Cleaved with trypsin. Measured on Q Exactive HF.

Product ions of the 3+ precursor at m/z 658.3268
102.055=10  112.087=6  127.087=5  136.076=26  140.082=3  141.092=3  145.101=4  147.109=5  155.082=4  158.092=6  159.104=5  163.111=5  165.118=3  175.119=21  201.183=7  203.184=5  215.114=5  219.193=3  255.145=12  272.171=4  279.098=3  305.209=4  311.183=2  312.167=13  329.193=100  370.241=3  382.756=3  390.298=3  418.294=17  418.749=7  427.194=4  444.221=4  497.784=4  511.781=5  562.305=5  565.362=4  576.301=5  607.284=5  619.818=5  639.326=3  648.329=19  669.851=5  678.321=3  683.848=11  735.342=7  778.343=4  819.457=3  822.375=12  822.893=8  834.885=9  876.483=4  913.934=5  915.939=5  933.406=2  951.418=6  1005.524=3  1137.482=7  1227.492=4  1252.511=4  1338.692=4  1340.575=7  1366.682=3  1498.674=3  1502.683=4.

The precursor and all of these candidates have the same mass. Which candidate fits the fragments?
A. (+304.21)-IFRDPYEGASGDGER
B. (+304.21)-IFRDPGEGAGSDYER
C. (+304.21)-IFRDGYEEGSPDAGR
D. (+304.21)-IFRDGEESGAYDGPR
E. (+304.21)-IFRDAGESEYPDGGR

D - (+304.21)-IFRDGEESGAYDGPR. Series b and y, matched ions: 7 for A, 7 for B, 7 for C, 22 for D and 7 for E.

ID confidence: firm, 99%
Assignments: y1 at 175.12, y2 at 272.17, y3 at 329.19, y4 at 444.22, y5 at 607.28, y6 at 678.32, y7 at 735.34, y8 at 822.38, y9 at 951.42, y11 at 1137.48, y12 at 1252.51, y14++ at 778.34, b1 at 418.29, b2 at 565.36, b4++ at 418.75, b6++ at 511.78, b7++ at 576.30, b8++ at 619.82, b9++ at 648.33, b10 at 1366.68, b10++ at 683.85, b12++ at 822.89, y1-NH3 at 158.09, y2-NH3 at 255.15, y3-H2O at 311.18, y3-NH3 at 312.17, y4-NH3 at 427.19, y9-H2O at 933.41, b4-NH3 at 819.46, b5-NH3 at 876.48, b6-NH3 at 1005.52, b9-H2O++ at 639.33, a1 at 390.30, a10 at 1338.69, GP-CO internal at 127.09, GP internal at 155.08, YD internal at 279.10, immonium E at 102.06, immonium R-NH3 at 112.09, immonium Y at 136.08